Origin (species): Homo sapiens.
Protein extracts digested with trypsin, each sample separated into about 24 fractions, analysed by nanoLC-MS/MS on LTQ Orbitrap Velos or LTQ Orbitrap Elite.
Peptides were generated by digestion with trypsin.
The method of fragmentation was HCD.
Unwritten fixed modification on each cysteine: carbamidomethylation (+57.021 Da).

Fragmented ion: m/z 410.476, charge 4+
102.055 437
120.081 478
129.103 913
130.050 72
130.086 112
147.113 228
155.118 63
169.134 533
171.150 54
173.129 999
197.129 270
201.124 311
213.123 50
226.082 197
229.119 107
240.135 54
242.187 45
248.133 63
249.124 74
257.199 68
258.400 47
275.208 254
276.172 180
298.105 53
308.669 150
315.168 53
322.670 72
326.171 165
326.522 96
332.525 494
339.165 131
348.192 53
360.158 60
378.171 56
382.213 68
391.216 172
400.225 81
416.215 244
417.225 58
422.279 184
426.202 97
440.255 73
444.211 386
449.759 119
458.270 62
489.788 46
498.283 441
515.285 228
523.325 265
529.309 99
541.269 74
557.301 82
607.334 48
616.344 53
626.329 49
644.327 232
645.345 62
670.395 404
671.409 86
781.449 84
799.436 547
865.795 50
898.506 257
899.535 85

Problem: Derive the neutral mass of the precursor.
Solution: From (m/z − 1.00728) × 4 we get 1637.875 Da.

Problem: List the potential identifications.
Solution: {"SLKEGEPVEFTFKK": "99%"}

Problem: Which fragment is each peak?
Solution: y1+ +K at 147.11, y2+ +K at 275.21, y3+ +F at 422.28, y4+ +T at 523.33, y5+ +F at 670.40, y6+ +E at 799.44, y6++ at 400.23, y7+ +V at 898.51, y7++ at 449.76, y8++ +P at 498.28, y8+++ at 332.53, b2+ +SL at 201.12, b5+ +KEG at 515.29, b6+ +E at 644.33, b6++ at 322.67, y1-H2O+ at 129.10, y1-NH3+ at 130.09, y2-H2O+ at 257.20, y6-H2O++ at 391.22, b4-H2O+ at 440.26, a2+ at 173.13, int(PV-CO) at 169.13, int(PV) at 197.13, int(VE) at 229.12, int(LK) at 242.19, int(FT) at 249.12, int(FK) at 276.17, int(KEG) at 315.17, int(EPV) at 326.17, int(KEGE) at 444.21, Imm-E at 102.06, Imm-F at 120.08

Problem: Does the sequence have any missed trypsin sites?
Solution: 2: after K3 and K13.

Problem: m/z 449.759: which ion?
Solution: You are looking at y7++ at m/z 449.759, which corresponds to the last 7 residues (VEFTFKK), charge 2+.

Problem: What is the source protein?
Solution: Protein lin-28 homolog B (LIN28B, Q6ZN17), residues 76 to 89.

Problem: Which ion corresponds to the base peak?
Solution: m/z 173.129: a2+, the first 2 residues (SL), charge 1+, minus CO.